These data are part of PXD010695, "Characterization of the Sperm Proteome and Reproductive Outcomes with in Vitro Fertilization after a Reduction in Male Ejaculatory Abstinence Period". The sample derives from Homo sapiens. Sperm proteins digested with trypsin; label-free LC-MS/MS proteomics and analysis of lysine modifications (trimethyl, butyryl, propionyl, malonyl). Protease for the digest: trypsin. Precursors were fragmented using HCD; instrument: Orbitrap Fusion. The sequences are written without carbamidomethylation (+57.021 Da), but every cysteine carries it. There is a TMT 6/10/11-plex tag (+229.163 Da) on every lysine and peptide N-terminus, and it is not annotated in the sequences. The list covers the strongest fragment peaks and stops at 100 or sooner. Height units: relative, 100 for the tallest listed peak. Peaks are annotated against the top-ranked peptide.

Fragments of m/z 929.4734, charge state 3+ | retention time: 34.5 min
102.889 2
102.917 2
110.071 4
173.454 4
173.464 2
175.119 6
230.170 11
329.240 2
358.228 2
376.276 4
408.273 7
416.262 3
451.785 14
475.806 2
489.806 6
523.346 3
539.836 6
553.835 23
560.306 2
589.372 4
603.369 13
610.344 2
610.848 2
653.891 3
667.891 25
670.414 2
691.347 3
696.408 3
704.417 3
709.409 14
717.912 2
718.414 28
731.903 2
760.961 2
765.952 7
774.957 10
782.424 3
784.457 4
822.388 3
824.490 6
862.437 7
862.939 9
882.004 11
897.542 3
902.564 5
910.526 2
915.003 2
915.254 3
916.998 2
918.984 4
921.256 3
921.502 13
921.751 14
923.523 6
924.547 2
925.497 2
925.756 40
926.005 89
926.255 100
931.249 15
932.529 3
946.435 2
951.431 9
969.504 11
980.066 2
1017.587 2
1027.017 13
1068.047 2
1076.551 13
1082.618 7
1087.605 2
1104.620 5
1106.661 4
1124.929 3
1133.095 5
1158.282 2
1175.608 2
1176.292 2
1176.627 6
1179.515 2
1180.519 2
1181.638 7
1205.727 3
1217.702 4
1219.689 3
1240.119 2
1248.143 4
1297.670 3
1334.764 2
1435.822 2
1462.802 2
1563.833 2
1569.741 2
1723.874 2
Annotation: 110.07 imm H; 230.17 cleaved tag; 358.23 b_1; 376.28 y_1; 523.35 y_2; 560.31 b_3; 610.34 y_8 2+; 610.85 y_8 2+ 13C; 670.41 y_3; 691.35 b_4; 784.46 y_4; 822.39 b_5; 897.54 y_5; 951.43 b_6; 1082.62 y_7; 1179.52 b_8; 1180.52 b_8 13C; 1219.69 y_8
Top candidate: QMAMMEPMIGFAHGQINFFK (probable)
PTMs: only the fixed ones
Monoisotopic mass: 2785.3982 Da
Precursor mass error: +0.1 ppm
Share of listed intensity explained: 9%
From protein: DCC-interacting protein 13-beta (APPL2, Q8NEU8)
Location: 193-212
Precursor neutral mass: 2785.398 Da